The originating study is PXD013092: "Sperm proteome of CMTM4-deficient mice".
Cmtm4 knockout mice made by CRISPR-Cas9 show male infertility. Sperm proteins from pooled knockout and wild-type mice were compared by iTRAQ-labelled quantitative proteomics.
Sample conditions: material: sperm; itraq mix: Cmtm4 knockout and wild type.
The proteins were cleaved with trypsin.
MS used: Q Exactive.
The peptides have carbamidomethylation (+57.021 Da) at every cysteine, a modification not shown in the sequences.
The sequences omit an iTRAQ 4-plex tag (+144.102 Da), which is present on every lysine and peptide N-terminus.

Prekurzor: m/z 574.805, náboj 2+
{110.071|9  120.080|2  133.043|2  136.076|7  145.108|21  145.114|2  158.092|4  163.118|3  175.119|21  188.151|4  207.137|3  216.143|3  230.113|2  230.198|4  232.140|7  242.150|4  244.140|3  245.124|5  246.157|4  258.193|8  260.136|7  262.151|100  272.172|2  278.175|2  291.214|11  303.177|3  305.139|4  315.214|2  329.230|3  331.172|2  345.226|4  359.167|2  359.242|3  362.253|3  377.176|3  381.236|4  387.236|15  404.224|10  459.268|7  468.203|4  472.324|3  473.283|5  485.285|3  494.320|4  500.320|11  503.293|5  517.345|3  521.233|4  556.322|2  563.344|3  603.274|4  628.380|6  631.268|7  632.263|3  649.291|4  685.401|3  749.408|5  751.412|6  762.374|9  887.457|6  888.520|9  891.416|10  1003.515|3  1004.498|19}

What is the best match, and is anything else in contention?
LELQGSN(deam)SR
ID confidence: 99%

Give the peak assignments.
262.151: y2, 175.119: y1, 145.108: intact tag, 387.236: b2, 500.320: b3, 891.416: y8, 762.374: y7, 258.193: b1, 887.457: b7, 628.380: b4, 245.124: y2-NH3, 521.233: y5, 649.291: y6, 158.092: y1-NH3, 230.198: a1, 242.150: int. LQ, 472.324: a3, 359.242: a2, 377.176: y3, 685.401: b5, 244.140: y2-H2O, 632.263: y6-NH3, 359.167: y3-H2O

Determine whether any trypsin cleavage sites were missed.
Zero.

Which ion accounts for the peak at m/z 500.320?
You are looking at b3 at m/z 500.320, which corresponds to the first 3 residues (LEL), charge 1+.

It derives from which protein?
Nucleolin (Ncl, P09405), residues 556 to 564.